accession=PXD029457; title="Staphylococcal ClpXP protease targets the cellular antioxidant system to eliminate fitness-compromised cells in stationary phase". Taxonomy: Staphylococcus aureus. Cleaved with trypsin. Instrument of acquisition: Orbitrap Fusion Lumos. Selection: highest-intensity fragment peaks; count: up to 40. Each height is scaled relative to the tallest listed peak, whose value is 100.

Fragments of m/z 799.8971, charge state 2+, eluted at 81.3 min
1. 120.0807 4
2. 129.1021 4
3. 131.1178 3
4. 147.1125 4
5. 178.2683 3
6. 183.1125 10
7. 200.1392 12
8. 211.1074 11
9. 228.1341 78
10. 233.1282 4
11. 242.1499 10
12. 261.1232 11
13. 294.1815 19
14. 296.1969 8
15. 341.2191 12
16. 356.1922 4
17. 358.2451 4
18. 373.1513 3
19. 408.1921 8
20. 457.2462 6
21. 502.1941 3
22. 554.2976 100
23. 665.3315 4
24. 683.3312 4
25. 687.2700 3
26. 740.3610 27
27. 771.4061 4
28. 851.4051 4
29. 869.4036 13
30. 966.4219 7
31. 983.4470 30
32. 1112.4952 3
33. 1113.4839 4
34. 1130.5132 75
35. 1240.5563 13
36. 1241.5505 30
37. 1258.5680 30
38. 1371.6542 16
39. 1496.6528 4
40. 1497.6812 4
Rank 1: LNIQFNEGEPYFK
Probability correct: 99%
Chemical formula: C75H107N17O22
Calculated monoisotopic mass: 1597.7777 Da
Share of listed intensity explained: 91%
Backbone bonds with an ion: 10 of 12
Residues the ladder does not order: L1-N2, G8-E9
Annotated peaks: y4 = 554.2976, b2 = 228.1341, y9 = 1130.5132, y10-NH3 = 1241.5505, y10 = 1258.5680, y8 = 983.4470, y6 = 740.3610, y2 = 294.1815, y11 = 1371.6542, y10-H2O = 1240.5563, y7 = 869.4036, b3 = 341.2191, a2 = 200.1392, PY internal = 261.1232, b2-NH3 = 211.1074, IQ internal = 242.1499, PYF internal = 408.1921, y8-NH3 = 966.4219, y3 = 457.2462, y9-NH3 = 1113.4839, y1 = 147.1125, PY-CO internal = 233.1282, imm F = 120.0807, NIQ internal = 356.1922, y5-H2O = 665.3315, y1-H2O = 129.1021, y9-H2O = 1112.4952